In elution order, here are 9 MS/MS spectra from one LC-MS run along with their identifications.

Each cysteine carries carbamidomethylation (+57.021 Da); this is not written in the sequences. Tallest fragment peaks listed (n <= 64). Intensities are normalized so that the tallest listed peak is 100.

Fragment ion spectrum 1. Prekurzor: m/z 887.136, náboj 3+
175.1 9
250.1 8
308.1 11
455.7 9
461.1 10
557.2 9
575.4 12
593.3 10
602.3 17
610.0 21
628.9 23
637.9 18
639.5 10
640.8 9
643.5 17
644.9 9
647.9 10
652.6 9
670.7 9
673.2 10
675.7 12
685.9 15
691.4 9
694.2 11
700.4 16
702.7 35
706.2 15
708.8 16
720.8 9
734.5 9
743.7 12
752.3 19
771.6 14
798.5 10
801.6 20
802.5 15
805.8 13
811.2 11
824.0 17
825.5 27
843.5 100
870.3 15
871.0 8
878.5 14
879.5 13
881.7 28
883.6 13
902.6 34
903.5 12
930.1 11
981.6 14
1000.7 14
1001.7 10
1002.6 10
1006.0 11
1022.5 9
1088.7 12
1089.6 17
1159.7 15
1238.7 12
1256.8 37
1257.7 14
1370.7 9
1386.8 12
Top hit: NAPVRPKDLPNSNPASVTTGPVQGSR
Confidence: 90%
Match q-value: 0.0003
Assignments:
843.5,y25-H2O+++
1256.8,y13+
702.7,b13++
902.6,y9+
628.9,y13++
801.6,y8+
643.5,y6+
700.4,y7+
1159.7,y12+
685.9,y14++
1257.7,y13+ iso1
878.5,b8+
1088.7,y11+
903.5,y9+ iso1
930.1,b18++
1001.7,y10+
1370.7,y14+
175.1,y1+

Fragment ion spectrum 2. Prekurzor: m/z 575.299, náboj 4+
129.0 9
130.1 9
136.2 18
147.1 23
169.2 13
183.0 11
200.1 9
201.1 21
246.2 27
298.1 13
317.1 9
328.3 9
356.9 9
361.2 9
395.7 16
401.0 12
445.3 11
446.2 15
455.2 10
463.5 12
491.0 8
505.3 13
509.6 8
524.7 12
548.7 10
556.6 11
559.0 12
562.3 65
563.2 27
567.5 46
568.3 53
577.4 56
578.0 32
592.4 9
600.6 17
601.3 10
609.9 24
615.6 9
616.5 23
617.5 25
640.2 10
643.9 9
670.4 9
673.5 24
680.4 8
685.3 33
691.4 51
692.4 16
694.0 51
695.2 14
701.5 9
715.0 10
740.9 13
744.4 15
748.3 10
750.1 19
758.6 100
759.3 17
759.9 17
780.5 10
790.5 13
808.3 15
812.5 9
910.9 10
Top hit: ALEEAPVAQVASEEAEDVVTLK
Confidence: 90%
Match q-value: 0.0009
Assignments:
147.1,y1+
759.3,y14++
748.3,b15++
361.2,y3+

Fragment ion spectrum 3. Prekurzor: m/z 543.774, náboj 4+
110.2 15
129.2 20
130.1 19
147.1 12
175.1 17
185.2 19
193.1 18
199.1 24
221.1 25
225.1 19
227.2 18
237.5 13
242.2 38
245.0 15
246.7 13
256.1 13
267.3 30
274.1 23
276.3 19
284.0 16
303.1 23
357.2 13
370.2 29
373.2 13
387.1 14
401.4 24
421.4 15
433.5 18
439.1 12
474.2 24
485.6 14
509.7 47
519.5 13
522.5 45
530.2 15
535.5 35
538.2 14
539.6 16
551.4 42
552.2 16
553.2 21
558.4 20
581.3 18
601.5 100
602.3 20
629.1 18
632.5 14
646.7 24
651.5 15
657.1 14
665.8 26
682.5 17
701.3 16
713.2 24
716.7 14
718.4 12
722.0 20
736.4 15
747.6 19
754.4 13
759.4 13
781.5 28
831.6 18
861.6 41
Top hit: IQQLDDEEPSHVVMPAVHK
Confidence: 99%
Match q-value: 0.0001
Assignments:
601.5,y11++
509.7,y9++
551.4,y5+
242.2,b2+
370.2,b3+
781.5,y7+
225.1,b2-NH3+
581.3,b5-NH3+
682.5,y6+
539.6,parent-H2O++++
110.2,imm. H
147.1,y1+

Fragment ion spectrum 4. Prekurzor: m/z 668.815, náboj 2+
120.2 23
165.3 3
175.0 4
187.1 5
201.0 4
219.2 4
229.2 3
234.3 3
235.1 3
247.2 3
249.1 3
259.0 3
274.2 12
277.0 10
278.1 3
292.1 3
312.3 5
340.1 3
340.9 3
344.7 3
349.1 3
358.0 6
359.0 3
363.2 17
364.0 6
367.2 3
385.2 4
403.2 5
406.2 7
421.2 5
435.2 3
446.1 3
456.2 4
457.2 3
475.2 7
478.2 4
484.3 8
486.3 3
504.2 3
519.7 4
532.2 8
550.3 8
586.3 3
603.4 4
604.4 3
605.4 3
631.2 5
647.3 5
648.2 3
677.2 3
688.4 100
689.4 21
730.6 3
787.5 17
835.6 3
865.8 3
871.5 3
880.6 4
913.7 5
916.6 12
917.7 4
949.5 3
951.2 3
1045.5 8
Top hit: GSFEEVPLDGMR
Confidence: 99%
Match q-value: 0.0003
Assignments:
688.4,y6+
120.2,imm. F
689.4,y6+ iso1
363.2,y3+
787.5,y7+
916.6,y8+
274.2,b3-H2O+
550.3,b5+
1045.5,y9+
532.2,b5-H2O+
364.0,y3+ iso1
403.2,b4-H2O+
421.2,b4+
478.2,y4+
917.7,y8+ iso1
344.7,y6++
292.1,b3+

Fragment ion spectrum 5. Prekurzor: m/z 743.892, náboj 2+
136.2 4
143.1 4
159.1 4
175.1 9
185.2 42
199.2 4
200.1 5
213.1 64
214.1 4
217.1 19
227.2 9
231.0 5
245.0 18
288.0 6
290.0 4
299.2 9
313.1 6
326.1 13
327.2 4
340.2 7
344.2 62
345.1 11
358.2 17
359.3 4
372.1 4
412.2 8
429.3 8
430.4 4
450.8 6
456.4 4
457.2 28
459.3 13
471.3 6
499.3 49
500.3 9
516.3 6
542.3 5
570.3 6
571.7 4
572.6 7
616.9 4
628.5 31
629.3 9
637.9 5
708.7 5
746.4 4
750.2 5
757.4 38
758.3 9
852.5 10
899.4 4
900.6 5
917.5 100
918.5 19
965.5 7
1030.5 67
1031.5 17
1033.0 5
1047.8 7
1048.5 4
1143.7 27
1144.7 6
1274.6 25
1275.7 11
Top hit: IVMLLCEEPNIR
Confidence: 99%
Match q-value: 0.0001
Assignments:
917.5,y7+
1030.5,y8+
213.1,b2+
344.2,b3+
499.3,y4+
185.2,a2+
757.4,y6+
628.5,y5+
457.2,b4+
1143.7,y9+
1274.6,y10+
918.5,y7+ iso1
1031.5,y8+ iso1
326.1,b3-H2O+
459.3,y7++
1275.7,y10+ iso1
500.3,y4+ iso1
629.3,y5+ iso1
175.1,y1+
758.3,y6+ iso1
429.3,a4+
570.3,b5+
1144.7,y9+ iso1
542.3,a5+
637.9,y10++
899.4,y7-H2O+

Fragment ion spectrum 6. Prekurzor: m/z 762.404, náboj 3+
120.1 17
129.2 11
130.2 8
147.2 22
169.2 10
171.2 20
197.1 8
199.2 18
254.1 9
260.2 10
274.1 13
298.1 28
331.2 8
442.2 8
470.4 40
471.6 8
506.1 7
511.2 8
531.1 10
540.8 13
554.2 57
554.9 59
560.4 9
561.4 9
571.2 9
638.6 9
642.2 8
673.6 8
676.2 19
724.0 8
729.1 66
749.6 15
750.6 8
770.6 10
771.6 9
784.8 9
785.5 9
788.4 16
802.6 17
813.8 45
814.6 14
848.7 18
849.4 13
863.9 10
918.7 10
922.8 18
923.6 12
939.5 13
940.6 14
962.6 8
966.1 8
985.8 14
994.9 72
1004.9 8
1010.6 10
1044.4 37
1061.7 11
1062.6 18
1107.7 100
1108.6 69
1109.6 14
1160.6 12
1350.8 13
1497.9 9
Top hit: TPVGSFAGAFGSVPAHELGATAIK
Confidence: 99%
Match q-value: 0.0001
Assignments:
1107.7,y11+
994.9,y21++
1108.6,y11+ iso1
729.1,y23+++
554.2,y11++
813.8,y17++
470.4,y9++
1044.4,y22++
298.1,b3+
147.2,y1+
171.2,a2+
676.2,y14++
922.8,y19++
199.2,b2+
120.1,imm. F
802.6,y8+
788.4,b9+
749.6,y15++
985.8,y21-H2O++
849.4,y18++
1350.8,y14+
939.5,y9+
129.2,y1-H2O+
918.7,b20-H2O++
863.9,b18++
1010.6,y10+
260.2,y2+
638.6,b14++ or y13-H2O++
1497.9,y15+
560.4,y6+
331.2,y3+
673.6,y7+
966.1,y20++
442.2,b5+
506.1,y10++

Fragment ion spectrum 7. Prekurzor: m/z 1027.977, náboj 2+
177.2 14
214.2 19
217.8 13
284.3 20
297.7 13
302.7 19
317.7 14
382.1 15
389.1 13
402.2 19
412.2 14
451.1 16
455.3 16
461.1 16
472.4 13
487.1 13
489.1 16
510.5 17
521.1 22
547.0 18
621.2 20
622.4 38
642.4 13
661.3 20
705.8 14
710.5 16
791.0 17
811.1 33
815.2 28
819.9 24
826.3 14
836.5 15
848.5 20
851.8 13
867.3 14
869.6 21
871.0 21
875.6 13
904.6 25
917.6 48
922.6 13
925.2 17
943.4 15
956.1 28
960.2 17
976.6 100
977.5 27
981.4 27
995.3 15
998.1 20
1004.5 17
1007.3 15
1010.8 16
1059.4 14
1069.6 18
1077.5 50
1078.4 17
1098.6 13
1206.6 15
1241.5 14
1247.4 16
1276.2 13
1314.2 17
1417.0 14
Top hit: VLGFGCTNETPSGLTWCR
Confidence: 90%
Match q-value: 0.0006
Assignments:
976.6,y8+
1077.5,y9+
622.4,y4+
811.1,y14-H2O++
977.5,y8+ iso1
819.9,y14++
521.1,y3+
1078.4,y9+ iso1
1206.6,y10+

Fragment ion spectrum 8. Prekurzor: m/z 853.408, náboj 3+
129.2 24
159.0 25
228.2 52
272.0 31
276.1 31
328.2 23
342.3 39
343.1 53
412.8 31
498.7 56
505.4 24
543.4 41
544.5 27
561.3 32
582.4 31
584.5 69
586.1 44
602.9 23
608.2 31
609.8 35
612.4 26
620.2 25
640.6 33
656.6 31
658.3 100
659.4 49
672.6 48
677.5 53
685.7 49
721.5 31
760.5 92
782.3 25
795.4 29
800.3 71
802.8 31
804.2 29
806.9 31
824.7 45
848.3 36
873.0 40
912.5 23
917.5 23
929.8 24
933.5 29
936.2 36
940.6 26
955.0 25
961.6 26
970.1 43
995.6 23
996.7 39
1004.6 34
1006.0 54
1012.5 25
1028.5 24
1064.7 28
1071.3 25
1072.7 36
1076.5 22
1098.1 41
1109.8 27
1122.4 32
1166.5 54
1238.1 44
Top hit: LNDAGVWHYWQIAAM[+15.9949]QPEDVAK
Confidence: 90%
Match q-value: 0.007
Assignments:
658.3,y6+
1166.5,y20++
343.1,b3+
228.2,b2+
685.7,b11++
659.4,y6+ iso1
1004.6,y9+
561.3,y5+
933.5,y8+
159.0,imm. W
1028.5,a9+
129.2,y1-H2O+

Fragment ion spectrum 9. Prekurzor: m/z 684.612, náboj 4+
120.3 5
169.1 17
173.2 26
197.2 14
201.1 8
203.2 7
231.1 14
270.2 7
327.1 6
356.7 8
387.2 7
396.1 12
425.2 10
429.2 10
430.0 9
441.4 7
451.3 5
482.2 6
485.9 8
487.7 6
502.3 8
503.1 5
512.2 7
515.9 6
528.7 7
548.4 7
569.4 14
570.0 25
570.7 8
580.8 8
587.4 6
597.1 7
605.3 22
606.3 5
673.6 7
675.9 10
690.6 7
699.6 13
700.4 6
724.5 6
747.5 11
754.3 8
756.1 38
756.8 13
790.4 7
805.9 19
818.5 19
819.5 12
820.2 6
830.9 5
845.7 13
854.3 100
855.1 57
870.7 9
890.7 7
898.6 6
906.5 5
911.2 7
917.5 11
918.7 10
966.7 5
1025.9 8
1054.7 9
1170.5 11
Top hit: SLDDVGVTELPVLDIDHVNVGPYIR
Confidence: 99%
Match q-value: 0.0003
Assignments:
854.3,y15++
756.1,y13++
173.2,a2+
570.0,y15+++
605.3,y5+
818.5,y7+
805.9,y14++
569.4,b6-H2O+
699.6,y12++
819.5,y7+ iso1
917.5,y8+
1054.7,y9+
201.1,b2+
1025.9,y18++
548.4,y4+
512.2,b5-H2O+
270.2,y2-H2O+
451.3,y3+
606.3,y5+ iso1

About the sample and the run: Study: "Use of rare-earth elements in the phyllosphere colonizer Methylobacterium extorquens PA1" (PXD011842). The sample derives from Methylorubrum extorquens PA1. Cleavage enzyme: trypsin. Instrument: Orbitrap Fusion (fragmentation by HCD). Fragment m/z values are accurate only to about 0.5.